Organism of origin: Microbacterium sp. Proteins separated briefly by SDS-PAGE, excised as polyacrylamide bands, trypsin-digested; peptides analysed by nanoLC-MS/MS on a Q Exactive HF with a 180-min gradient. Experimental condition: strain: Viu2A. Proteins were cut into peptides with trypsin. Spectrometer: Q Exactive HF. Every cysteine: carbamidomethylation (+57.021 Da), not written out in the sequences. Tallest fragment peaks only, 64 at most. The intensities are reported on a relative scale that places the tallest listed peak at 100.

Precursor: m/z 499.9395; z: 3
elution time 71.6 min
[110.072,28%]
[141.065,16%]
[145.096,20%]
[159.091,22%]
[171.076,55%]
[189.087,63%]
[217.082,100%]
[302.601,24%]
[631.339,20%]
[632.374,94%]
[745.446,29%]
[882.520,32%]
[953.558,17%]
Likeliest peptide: TDASVAAHLSSLGLR (very likely)
Elemental formula: C63H108N20O22; Theoretical neutral mass: 1496.7947 Da; Error: +1.3 ppm; Observed mass: 1496.797 Da; Order not fixed by the main ion series: T1-D2, A3-A6, S10-R15
Explained peaks:
632.37,y6
745.45,y7
882.52,y8
953.56,y9
217.08,b2
189.09,a2
110.07,H immonium